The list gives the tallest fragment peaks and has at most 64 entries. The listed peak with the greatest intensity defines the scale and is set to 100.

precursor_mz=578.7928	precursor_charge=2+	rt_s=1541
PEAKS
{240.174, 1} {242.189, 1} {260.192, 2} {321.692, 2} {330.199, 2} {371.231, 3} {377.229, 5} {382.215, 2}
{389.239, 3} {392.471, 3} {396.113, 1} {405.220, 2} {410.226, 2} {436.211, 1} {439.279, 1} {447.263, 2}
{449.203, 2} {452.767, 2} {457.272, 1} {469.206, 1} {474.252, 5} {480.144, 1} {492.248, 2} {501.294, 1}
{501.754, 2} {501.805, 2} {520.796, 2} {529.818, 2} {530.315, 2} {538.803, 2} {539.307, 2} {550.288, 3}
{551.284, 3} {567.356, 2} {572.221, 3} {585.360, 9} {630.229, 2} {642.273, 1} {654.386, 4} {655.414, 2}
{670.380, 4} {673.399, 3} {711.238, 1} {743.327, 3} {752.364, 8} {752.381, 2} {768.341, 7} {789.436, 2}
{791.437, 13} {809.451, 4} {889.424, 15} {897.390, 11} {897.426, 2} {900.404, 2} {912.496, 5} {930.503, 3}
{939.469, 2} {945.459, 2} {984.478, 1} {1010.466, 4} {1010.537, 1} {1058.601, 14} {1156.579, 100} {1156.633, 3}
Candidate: GPIHS(ph)PVELK (confidence 0.99)
Formula: C49H82N13O17P | Organism: Homo sapiens
Annotated peaks: 260.192 y2; 389.239 y3; 585.360 y5; 752.364 y6; 889.424 y7; 501.754 y8++; 550.288 y9++; 405.220 b4; 572.221 b5; 768.341 b7; 897.390 b8; 449.203 b8++; 1010.466 b9; 371.231 y3-H2O; 567.356 y5-H2O; 654.386 y6-H3PO4; 791.437 y7-H3PO4; 436.211 y7-H2O++; 984.478 y8-H2O; 452.767 y8-H3PO4++; 501.294 y9-H3PO4++; 474.252 b5-H3PO4; 670.380 b7-H3PO4; 912.496 b9-H3PO4; 240.174 a3; 377.229 a4; 1156.579 parent

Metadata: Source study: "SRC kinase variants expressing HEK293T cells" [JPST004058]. Sample origin: Homo sapiens. Sample conditions: strain: HEK293T; material: cell lysate; extract: TiO2 phosphopeptide enrichment; genotype: GFP only (control). The enzyme used for digestion was trypsin.